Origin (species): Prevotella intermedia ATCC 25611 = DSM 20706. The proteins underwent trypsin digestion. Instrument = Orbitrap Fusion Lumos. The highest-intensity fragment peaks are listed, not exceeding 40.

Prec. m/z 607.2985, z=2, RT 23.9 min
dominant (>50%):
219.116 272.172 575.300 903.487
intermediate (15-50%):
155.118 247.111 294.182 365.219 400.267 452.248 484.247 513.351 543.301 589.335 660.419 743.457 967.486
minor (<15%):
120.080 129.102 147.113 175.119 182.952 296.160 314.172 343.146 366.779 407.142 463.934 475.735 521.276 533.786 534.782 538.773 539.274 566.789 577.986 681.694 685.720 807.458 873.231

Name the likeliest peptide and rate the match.
M(ox)VC(cam)M(ox)FIKPR
Estimated probability: 99%

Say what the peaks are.
y1	175.119
y2	272.172
y3	400.267
y4	513.351
y5	660.419
y6	807.458
y7	967.486
y7++	484.247
y8++	533.786
b2	247.111
b3	407.142
y6-CH4SO	743.457
y7-CH4SO	903.487
y7-CH4SO++	452.248
y7-NH3++	475.735
b3-CH4SO	343.146
a2	219.116
prec-CH4SO++	575.300
immonium F	120.080

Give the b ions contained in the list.
b2 and b3.

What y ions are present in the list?
y1, y2, y3, y4, y5, y6, y7 and y8.

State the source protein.
Na+/Pi-cotransporter (CTM53_05810, A0A0S3UJX0), residues 327 to 335; number of other genes with the same peptide: 6.

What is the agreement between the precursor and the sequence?
By calculation the m/z is 607.2981, which means an error of +0.6 ppm.